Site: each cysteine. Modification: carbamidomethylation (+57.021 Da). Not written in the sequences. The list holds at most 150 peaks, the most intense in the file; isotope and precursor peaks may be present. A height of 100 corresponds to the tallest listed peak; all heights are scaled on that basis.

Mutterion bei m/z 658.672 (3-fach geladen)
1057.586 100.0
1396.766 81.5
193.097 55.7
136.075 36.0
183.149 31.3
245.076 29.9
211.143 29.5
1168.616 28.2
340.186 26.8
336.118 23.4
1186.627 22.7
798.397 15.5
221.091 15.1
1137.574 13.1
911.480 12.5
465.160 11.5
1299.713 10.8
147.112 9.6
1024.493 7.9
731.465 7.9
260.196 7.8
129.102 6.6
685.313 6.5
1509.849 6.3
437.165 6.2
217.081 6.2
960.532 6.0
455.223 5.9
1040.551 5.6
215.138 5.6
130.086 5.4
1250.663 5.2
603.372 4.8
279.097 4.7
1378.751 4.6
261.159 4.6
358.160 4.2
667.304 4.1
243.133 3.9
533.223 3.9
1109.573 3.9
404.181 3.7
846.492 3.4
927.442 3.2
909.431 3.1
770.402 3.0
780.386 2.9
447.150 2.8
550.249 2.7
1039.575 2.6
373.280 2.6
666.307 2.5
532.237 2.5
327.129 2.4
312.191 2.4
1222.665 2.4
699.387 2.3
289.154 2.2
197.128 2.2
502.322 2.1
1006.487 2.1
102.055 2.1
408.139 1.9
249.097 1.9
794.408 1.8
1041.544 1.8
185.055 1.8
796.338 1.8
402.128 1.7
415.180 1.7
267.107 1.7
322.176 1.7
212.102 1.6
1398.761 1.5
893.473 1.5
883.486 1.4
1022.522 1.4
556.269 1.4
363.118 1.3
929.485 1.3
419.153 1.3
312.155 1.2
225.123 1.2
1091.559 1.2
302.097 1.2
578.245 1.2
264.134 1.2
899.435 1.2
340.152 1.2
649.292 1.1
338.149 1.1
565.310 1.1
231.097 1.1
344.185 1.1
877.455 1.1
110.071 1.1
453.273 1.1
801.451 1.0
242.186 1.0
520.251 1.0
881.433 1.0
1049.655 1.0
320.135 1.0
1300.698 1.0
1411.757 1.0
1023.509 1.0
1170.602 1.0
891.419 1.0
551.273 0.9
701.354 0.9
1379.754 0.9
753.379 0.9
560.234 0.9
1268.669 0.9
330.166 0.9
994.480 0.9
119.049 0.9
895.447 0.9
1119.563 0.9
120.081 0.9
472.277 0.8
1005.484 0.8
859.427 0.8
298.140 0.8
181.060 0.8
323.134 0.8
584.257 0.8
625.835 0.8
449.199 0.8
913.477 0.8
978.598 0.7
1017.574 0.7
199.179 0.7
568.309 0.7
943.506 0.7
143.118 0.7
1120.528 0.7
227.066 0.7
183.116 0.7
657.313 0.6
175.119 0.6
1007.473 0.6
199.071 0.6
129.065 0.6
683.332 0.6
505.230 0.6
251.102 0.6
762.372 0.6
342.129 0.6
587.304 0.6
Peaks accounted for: y1 = 147.112 | y2 = 260.196 | y3 = 373.280 | y4 = 502.322 | y5 = 603.372 | y6 = 731.465 | y7 = 846.492 | y8 = 960.532 | y9 = 1057.586 | y10 = 1186.627 | y11 = 1299.713 | y12 = 1396.766 | y13 = 1509.849 | y15++ = 877.455 | b2 = 221.091 | b3 = 336.118 | b4 = 465.160 | b5 = 578.245 | y1-H2O = 129.102 | y1-NH3 = 130.086 | y2-H2O = 242.186 | y8-NH3 = 943.506 | y9-H2O = 1039.575 | y9-NH3 = 1040.551 | y10-H2O = 1168.616 | y12-H2O = 1378.751 | b4-H2O = 447.150 | b5-H2O = 560.234 | a2 = 193.097 | a4 = 437.165 | a5 = 550.249 | int(IP-CO) = 183.149 | int(IP) = 211.143 | int(PN) = 212.102 | int(EI-CO) = 215.138 | int(DE-CO) = 217.081 | int(EI-H2O) = 225.123 | int(DE-H2O) = 227.066 | int(TE) = 231.097 | int(EI) = 243.133 | int(DE) = 245.076 | int(YD-CO) = 251.102 | int(YD) = 279.097 | int(EIP-H2O) = 322.176 | int(PND) = 327.129 | int(DEI-H2O) = 340.152 | int(EIP) = 340.186 | int(DEI) = 358.160 | int(YDE) = 408.139 | int(EIPL) = 453.273 | int(PNDK) = 455.223 | int(KTEI) = 472.277 | int(PNDKT) = 556.269 | int(PLEPND) = 666.307 | int(PNDKTE) = 685.313 | imm. E = 102.055 | imm. Y = 136.075 | y12-H2O isotope = 1379.754
Likeliest peptide: GYDEIPLEPNDKTEILK
Probability correct: 99%
Next best: none close
Modifications: none | Monoisotopic mass: 1972.9993 Da | Intensity explained: 79% | Species: Mus musculus | Neutral mass: 1972.994 Da

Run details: The material is from Mus musculus. Recorded for this sample: material: heart. The digestion used trypsin. Spectra from Q Exactive.